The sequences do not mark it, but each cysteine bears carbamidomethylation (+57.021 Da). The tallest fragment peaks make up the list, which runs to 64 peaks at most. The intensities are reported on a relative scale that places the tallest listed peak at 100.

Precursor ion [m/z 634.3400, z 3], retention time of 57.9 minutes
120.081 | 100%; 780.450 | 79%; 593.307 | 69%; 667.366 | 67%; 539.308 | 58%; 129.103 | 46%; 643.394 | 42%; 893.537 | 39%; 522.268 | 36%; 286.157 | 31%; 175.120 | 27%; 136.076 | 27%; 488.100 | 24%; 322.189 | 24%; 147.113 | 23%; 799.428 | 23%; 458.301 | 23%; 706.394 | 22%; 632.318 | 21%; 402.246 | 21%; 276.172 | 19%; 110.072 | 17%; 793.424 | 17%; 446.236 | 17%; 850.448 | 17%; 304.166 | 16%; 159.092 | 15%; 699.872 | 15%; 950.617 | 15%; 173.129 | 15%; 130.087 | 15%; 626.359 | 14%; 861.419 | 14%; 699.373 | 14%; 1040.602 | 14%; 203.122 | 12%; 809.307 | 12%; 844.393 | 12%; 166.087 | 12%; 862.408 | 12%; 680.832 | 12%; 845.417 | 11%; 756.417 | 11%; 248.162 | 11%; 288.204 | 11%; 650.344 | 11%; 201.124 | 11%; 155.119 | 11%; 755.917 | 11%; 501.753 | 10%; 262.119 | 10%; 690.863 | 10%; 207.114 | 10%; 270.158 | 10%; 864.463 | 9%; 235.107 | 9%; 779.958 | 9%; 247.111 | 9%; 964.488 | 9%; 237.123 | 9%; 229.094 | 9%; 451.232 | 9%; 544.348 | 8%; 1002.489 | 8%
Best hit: RFSLENNFLLQHNIR
ID confidence: high
Modifications: none
From protein: Signal transducer and activator of transcription 1-alpha/beta (STAT1, P42224)
Position in protein: 70-84
Precursor neutral mass: 1899.998 Da
Order taken from the database: R1-F2, E5-N7
Fragment matches: Imm-H (110.072), Imm-F (120.081), internal-SL-28 (173.129), y1 (175.120), internal-SL (201.124), internal-FS-28 (207.114), internal-NN (229.094), internal-FS (235.107), internal-NF (262.119), y4^2 (270.158), y2 (288.204), y3 (402.246), y4 (539.308), y5-17 (650.344), y5 (667.366), y11-17^2 (690.863), y11^2 (699.373), y11^2 isotope (699.872), y12^2 (755.917), y12^2 isotope (756.417), y6 (780.450), y13^2 (799.428), b7-17 (844.393), b7 (861.419), y14-17^2 (864.463), y7 (893.537), y8 (1040.602)

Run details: In terms of species, the sample is from Homo sapiens. For these spectra the fragmentation method was HCD.